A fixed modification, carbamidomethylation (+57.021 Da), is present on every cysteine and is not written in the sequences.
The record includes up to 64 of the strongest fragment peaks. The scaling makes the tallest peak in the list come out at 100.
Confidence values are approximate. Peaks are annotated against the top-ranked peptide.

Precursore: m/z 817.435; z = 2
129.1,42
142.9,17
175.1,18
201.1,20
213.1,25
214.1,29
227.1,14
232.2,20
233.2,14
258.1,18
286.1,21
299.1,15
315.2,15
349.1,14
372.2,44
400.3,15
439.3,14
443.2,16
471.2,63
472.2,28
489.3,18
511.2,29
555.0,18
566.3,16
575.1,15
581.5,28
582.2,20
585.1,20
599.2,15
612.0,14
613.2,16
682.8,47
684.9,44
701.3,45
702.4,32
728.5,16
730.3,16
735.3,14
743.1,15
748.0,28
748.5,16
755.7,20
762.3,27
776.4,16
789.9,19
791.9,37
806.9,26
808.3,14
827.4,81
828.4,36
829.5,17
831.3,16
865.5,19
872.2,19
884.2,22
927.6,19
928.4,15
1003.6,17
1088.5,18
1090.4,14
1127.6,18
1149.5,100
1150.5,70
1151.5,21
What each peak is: 489.3 is y4 | 701.3 is y6 | 1149.5 is y10 | 258.1 is b3 | 372.2 is b4 | 582.2 is b6 | 129.1 is y1-H2O | 471.2 is y4-H2O | 808.3 is prec-H2O++ | 1150.5 is y10 isotope
Proposed sequence: SAVNIPGMYPDTLKK - fair, 65%; or STGPYSLVTQQPLGGK at M+1 - speculative, 20%; or other - speculative, 15%
Precursor neutral mass: 1632.855 Da

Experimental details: The sample analysed here came from Trichodesmium erythraeum IMS101. Conditions of this sample: strain: IMS101. Proteins were subjected to digestion with trypsin. The mass spectrometer used for acquisition was Orbitrap Fusion. Low-resolution MS/MS; allow 0.5 m/z on fragment masses.